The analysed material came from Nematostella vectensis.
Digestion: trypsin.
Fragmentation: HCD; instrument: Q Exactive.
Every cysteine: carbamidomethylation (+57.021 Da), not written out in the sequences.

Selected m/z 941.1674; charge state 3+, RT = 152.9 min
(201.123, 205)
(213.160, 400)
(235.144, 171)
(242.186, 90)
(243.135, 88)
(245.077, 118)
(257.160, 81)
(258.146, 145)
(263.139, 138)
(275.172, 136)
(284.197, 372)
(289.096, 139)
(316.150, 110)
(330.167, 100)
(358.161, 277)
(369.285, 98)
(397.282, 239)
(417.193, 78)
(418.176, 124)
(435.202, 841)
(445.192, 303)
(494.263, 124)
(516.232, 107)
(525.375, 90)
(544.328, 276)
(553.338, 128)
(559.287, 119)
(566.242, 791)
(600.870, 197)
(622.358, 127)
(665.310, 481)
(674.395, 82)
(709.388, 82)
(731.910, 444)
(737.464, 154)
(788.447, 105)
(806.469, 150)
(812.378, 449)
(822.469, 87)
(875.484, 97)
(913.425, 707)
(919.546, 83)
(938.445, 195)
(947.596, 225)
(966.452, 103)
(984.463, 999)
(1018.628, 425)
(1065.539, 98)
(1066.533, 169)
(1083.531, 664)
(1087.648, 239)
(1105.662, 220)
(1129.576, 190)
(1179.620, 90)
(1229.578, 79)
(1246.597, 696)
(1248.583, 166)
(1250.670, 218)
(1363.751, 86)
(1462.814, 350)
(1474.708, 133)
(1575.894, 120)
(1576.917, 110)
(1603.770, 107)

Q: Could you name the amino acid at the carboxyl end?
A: Lysine, symbol K.

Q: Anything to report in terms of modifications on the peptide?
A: None to report.

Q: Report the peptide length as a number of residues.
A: It contains 25 residues.

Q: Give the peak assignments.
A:
m/z 275.17: y2 +QK
m/z 435.20: y3 +C
m/z 566.24: y4 +M
m/z 665.31: y5 +V
m/z 812.38: y6 +F
m/z 913.43: y7 +T
m/z 984.46: y8 +A
m/z 1083.53: y9 +V
m/z 1246.60: y10 +Y
m/z 1474.71: y12 +DI
m/z 213.16: b2 +VL
m/z 284.20: b3 +A
m/z 397.28: b4 +L
m/z 525.38: b5 +K
m/z 947.60: b9
m/z 1018.63: b10 +A
m/z 1105.66: b11 +S
m/z 553.34: b11^2+
m/z 674.40: b13^2+ +LE
m/z 1462.81: b14 +D
m/z 731.91: b14^2+
m/z 1575.89: b15 +I
m/z 788.45: b15^2+
m/z 257.16: y2-H2O
m/z 258.15: y2-NH3
m/z 417.19: y3-H2O
m/z 418.18: y3-NH3
m/z 966.45: y8-H2O
m/z 1229.58: y10-NH3
m/z 1087.65: b11-H2O
m/z 544.33: b11-H2O^2+
m/z 600.87: b12-H2O^2+
m/z 369.29: a4
m/z 201.12: SL internal
m/z 235.14: YV-CO internal
m/z 242.19: LK internal
m/z 243.14: LE internal
m/z 245.08: ED internal
m/z 263.14: YV internal
m/z 289.10: CQ internal
m/z 330.17: SLE internal
m/z 358.16: LED internal
m/z 445.19: SLED internal
m/z 494.26: PDPLA internal

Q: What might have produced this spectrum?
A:
  VLALKPDPLASLEDIYVATFVMCQK (almost certain, 99%)

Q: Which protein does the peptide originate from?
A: Gasdermin pore forming domain-containing protein (NEMVEDRAFT_v1g248453, A7T146), residues 448 to 472.